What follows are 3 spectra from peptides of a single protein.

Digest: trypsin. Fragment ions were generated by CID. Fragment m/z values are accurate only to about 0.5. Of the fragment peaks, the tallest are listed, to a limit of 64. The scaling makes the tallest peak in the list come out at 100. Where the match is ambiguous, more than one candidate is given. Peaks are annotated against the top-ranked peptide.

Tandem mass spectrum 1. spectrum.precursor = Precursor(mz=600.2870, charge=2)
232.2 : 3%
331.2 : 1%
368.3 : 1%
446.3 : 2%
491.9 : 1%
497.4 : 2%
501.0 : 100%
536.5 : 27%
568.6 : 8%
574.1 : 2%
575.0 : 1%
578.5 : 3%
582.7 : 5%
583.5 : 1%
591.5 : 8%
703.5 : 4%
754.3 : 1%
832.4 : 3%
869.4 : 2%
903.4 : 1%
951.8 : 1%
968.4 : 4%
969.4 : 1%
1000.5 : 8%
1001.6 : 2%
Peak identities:
232.2,y(2)
331.2,y(3)
446.3,y(4)
703.5,y(6)
832.4,y(7)
1000.5,y(9)
501.0,y(9)++
536.5,y(10)++
368.3,b(5)
497.4,b(6)
869.4,b(9)
968.4,b(10)
591.5,prec-H2O++
969.4,b(10) 13C
1001.6,y(9) 13C
Rank 1: GAAPAEEQDVGR, probability 0.99

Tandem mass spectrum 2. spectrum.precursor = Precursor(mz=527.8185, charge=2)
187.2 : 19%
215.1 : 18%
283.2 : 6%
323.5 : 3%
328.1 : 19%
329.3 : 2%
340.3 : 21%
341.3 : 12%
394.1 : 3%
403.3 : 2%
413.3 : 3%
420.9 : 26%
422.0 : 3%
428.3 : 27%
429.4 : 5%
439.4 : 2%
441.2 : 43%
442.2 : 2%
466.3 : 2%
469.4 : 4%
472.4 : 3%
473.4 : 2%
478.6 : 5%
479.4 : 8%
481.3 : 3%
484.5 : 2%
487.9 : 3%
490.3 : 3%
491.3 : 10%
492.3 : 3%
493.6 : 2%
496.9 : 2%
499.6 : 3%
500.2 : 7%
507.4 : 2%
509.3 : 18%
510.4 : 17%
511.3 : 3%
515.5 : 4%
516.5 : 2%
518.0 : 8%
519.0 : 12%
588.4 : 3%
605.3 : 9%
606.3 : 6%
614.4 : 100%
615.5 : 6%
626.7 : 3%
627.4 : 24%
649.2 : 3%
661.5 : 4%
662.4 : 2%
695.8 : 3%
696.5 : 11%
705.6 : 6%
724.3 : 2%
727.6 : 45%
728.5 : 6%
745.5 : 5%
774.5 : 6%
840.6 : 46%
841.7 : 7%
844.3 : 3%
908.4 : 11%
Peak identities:
428.3,y(4)
614.4,y(5)
727.6,y(6)
840.6,y(7)
420.9,y(7)++
215.1,b(2)
328.1,b(3)
441.2,b(4)
627.4,b(5)
724.3,b(6)
908.4,b(8)
187.2,a(2)
696.5,a(6)
519.0,prec-H2O++
429.4,y(4) 13C
442.2,b(4) 13C
615.5,y(5) 13C
728.5,y(6) 13C
841.7,y(7) 13C
Rank 1: DVLLWPALK, probability 0.99

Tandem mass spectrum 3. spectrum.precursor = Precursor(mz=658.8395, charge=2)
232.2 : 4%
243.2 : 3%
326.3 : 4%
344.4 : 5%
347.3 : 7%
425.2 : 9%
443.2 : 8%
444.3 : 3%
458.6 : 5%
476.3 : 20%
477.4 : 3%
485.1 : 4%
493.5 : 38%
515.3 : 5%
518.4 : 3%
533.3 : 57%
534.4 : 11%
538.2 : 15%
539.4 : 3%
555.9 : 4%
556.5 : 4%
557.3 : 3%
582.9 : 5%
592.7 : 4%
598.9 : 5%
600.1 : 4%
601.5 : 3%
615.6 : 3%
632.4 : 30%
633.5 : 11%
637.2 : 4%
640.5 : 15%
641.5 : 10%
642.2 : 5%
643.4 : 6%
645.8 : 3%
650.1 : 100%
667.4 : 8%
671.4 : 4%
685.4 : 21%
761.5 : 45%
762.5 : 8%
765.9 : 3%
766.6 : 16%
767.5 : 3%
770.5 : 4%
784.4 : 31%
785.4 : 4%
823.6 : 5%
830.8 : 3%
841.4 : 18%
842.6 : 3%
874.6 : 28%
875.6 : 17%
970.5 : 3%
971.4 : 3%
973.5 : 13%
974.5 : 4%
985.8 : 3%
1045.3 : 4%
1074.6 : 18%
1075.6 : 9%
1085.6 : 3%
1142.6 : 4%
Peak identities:
232.2,y(2)
347.3,y(3)
476.3,y(4)
533.3,y(5)
632.4,y(6)
761.5,y(7)
874.6,y(8)
973.5,y(9)
1074.6,y(10)
243.2,b(2)
344.4,b(3)
443.2,b(4)
556.5,b(5)
685.4,b(6)
784.4,b(7)
841.4,b(8)
970.5,b(9)
1085.6,b(10)
1142.6,b(11)
515.3,y(5)-H2O
326.3,b(3)-H2O
425.2,b(4)-H2O
667.4,b(6)-H2O
766.6,b(7)-H2O
823.6,b(8)-H2O
538.2,y(10)++ or b(5)-H2O
650.1,prec-H2O++
444.3,b(4) 13C
477.4,y(4) 13C
534.4,y(5) 13C
633.5,y(6) 13C
762.5,y(7) 13C
767.5,b(7)-H2O 13C
785.4,b(7) 13C
875.6,y(8) 13C
974.5,y(9) 13C
1075.6,y(10) 13C
Rank 1: LETVLEVGEDGR, probability 0.99

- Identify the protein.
  Lysine--tRNA ligase (lysS, A0A1M5ZXE0, Butyrivibrio fibrisolvens).

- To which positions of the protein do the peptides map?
  GAAPAEEQDVGR (10-21), LETVLEVGEDGR (62-73), DVLLWPALK (513-521).

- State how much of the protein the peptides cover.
  33 of the 671 residues, or 5%.